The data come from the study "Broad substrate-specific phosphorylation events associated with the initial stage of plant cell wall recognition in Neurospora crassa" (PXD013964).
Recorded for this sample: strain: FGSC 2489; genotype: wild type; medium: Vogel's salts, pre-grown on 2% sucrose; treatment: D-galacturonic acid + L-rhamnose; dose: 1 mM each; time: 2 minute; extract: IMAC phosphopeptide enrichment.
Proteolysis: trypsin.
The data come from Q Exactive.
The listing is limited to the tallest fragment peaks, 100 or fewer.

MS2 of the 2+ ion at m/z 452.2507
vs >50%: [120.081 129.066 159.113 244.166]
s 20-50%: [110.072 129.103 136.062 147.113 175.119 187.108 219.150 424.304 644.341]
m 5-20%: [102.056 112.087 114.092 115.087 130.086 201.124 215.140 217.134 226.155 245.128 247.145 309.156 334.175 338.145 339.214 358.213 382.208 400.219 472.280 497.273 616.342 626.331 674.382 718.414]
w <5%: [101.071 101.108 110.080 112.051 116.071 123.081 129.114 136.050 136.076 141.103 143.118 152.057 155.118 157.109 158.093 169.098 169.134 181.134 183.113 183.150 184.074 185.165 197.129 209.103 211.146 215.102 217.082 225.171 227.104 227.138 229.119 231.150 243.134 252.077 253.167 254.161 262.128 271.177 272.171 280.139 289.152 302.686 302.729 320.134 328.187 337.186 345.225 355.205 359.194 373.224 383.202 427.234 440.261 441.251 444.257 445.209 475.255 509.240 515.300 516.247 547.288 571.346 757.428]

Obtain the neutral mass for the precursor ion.
Computed: 902.487 Da. Method: (m/z − 1.00728) × 2.

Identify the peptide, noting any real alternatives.
TINALM[Oxidation]PK
P(correct): 0.95
Could also be: none found

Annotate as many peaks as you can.
101.108 -> imm(K), 129.103 -> y1-H2O, 130.086 -> y1-NH3, 147.113 -> y1, 197.129 -> b2-H2O, 215.140 -> b2, 226.155 -> y2-H2O, 227.138 -> y2-NH3, 244.166 -> y2, 382.208 -> b4-H2O, 400.219 -> b4

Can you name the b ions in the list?
b2 and b4.

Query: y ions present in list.
y1 and y2.

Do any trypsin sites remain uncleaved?
Zero missed sites.